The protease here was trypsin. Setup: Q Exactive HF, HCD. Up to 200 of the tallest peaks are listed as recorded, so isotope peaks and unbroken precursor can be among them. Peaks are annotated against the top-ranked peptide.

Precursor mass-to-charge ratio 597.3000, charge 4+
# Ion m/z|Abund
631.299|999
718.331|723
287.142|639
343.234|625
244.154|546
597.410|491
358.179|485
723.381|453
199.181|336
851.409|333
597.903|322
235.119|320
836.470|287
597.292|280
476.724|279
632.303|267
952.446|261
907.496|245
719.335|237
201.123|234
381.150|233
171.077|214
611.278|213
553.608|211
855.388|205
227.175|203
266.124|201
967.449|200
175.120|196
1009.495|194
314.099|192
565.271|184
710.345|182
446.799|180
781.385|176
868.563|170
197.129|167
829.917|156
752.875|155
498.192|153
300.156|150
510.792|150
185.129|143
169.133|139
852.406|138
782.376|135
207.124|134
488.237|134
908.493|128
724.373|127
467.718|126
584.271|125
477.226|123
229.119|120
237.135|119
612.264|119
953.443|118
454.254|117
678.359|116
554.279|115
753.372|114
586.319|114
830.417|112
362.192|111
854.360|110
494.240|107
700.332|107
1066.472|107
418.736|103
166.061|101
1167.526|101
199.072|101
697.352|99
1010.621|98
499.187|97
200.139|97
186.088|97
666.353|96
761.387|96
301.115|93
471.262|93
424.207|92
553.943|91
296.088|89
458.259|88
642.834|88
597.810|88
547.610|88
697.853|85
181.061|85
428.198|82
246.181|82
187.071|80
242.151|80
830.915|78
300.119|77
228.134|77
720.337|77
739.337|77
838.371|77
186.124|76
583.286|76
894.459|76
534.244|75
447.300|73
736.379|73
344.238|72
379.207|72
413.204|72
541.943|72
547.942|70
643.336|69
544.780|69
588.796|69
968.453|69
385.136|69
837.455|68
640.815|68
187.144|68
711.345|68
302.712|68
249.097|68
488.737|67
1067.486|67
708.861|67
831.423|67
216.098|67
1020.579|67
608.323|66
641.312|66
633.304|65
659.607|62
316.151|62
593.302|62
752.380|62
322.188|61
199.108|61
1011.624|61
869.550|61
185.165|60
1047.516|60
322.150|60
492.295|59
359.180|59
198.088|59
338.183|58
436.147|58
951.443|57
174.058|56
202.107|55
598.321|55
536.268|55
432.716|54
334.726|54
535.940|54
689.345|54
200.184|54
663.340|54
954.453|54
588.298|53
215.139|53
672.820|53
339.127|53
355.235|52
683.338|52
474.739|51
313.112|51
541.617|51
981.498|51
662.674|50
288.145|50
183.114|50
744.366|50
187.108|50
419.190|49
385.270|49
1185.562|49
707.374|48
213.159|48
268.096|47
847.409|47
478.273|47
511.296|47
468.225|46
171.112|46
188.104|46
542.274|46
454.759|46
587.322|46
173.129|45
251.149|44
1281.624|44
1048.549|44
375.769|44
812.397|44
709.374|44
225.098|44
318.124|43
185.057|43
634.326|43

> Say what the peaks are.
175.120 y(1) | 188.104 a(2) | 198.088 b(2)-H2O | 199.072 b(2)-NH3 | 216.098 b(2) | 301.115 DAN internal | 313.112 b(3)-H2O | 314.099 b(3)-NH3 | 316.151 y(5) 2+ | 318.124 y(2)-NH3 | 322.150 PHS internal | 355.235 QLL internal | 379.207 HQL internal | 385.136 b(4)-NH3 | 419.190 y(7)-H2O 2+ | 424.207 b(8)-H2O 2+ | 428.198 y(7) 2+ | 467.718 y(8)-H2O 2+ | 476.724 y(8) 2+ | 477.226 y(8) 2+ isotope | 488.237 b(9)-H2O 2+ | 488.737 b(9)-H2O 2+ isotope | 492.295 HQLL internal | 498.192 b(5)-H2O | 499.187 b(5)-NH3 | 534.244 y(4) | 544.780 b(10)-H2O 2+ | 553.608 y(14) 3+ | 553.943 y(14) 3+ isotope | 554.279 y(14) 3+ 2nd isotope | 584.271 y(10) 2+ | 611.278 b(6)-H2O | 612.264 b(6)-NH3 | 631.299 y(5) | 632.303 y(5) isotope | 633.304 y(5) 2nd isotope | 640.815 y(11) 2+ | 641.312 y(11) 2+ isotope | 697.352 y(12) 2+ | 697.853 y(12) 2+ isotope | 700.332 y(6)-H2O | 708.861 b(13)-H2O 2+ | 710.345 b(7)-H2O | 711.345 b(7)-H2O isotope | 718.331 y(6) | 719.335 y(6) isotope | 720.337 y(6) 2nd isotope | 724.373 y(19) 3+ | 752.380 y(13)-H2O 2+ | 752.875 y(13)-NH3 2+ | 753.372 y(13)-NH3 2+ isotope | 761.387 y(13) 2+ | 829.917 y(14) 2+ | 830.417 y(14) 2+ isotope | 830.915 y(14) 2+ 2nd isotope | 831.423 y(14) 2+ 3rd isotope | 838.371 y(7)-NH3 | 847.409 b(8)-H2O | 855.388 y(7) | 952.446 y(8) | 953.443 y(8) isotope | 954.453 y(8) 2nd isotope | 1066.472 y(9) | 1167.526 y(10)

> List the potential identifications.
QSDANLVHQLLTNPHSPAQC(+57.02)R (99%)